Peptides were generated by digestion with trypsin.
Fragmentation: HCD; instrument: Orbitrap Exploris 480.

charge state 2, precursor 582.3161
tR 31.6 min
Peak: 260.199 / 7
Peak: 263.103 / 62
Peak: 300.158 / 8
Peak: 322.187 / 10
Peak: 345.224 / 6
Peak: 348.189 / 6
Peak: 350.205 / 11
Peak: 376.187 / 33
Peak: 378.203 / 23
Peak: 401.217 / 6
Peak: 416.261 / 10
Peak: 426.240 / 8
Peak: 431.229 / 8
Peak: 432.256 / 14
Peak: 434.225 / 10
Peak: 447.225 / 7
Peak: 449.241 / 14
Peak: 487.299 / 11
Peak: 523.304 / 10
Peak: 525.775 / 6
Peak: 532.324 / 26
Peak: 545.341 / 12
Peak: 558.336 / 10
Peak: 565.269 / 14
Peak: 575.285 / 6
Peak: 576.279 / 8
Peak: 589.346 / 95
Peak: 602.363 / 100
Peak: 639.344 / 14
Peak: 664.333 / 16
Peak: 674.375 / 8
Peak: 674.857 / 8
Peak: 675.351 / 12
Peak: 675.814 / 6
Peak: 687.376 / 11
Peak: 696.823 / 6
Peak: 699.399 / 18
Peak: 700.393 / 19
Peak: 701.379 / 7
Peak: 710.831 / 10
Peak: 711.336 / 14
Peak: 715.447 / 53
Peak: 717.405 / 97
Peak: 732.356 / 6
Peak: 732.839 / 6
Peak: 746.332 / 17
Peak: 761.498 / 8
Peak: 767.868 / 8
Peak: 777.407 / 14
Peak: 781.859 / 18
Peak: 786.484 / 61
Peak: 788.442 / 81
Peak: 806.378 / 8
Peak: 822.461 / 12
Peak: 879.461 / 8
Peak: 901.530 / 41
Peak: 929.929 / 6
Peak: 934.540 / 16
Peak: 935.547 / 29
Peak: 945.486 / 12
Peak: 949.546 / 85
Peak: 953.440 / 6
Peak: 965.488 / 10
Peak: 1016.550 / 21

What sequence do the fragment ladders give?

The precursor ion (m/z 582.3161, charge 2+) has a neutral mass of 1162.618 Da.

Beginning at water plus a proton (19.018), read the y ions from the C-terminus:
y2 322.187: +303.169 = a mass that would fit F + R
y4 532.324: +210.137 = a mass that would fit L/I + P
y5 589.346: +57.022 = G
y6 717.405: +128.059 = Q
y7 788.442: +71.037 = A
y8 901.530: +113.088 = L/I
y9 1016.550: +115.020 = D
MH+ exceeds the last y ion by 147.07, corresponding to F

Reading from the N-terminal end, the b series starts at a proton (1.007):
b2 263.103: +262.096 = a mass that would fit D + F, or M + M
b3 376.187: +113.084 = L/I
b4 447.225: +71.038 = A
b5 575.285: +128.060 = Q

Reading, N- to C-terminus: FDLAQG[gap 210.137][gap 303.169] (unresolved stretches are given as masses). L stands for leucine or isoleucine, which have the same mass.

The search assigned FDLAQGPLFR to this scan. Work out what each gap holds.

PL weighs 210.137, for the gap of 210.137.
FR weighs 303.170, for the gap of 303.169.
Calculated mass 1162.613 Da; observed 1162.618 Da.

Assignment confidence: 99%
Peak assignments:
b2	263.103
DLA internal	300.158
y2	322.187
a3	348.189
b3	376.187
b4	447.225
y4	532.324
b5	575.285
y5	589.346
y6	717.405
y7	788.442
y8	901.530
y9	1016.550